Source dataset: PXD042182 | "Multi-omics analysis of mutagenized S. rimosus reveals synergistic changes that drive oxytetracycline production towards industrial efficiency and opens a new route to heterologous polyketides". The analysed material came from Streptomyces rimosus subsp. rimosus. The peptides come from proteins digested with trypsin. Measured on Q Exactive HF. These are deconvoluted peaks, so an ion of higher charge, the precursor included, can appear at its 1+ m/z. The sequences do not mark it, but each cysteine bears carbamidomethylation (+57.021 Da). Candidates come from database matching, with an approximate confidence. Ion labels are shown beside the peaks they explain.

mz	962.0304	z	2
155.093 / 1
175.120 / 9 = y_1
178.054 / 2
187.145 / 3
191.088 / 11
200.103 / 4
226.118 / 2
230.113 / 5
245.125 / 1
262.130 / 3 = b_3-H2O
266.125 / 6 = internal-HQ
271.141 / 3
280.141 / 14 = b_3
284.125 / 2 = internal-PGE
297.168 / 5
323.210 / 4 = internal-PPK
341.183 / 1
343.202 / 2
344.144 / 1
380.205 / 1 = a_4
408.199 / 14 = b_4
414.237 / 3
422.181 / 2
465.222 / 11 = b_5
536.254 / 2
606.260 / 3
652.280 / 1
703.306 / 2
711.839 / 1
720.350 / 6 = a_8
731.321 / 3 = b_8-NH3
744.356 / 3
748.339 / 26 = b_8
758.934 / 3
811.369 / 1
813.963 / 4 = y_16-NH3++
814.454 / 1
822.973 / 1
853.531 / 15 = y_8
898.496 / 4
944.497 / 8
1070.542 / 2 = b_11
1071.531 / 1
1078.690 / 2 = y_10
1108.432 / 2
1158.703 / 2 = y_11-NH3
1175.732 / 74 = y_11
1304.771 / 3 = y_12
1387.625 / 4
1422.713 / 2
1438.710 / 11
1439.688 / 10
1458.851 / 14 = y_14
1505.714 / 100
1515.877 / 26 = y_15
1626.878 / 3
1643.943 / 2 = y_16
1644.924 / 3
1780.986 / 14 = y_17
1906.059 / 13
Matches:
#1 AAHQGPGEPPKPGLGLQIR 99%
PTMs: none
Mass error: -1.2 ppm
Observed mass: 1922.046 Da
Stretches of unproven order: P6-G7, P10-K11, P12-I18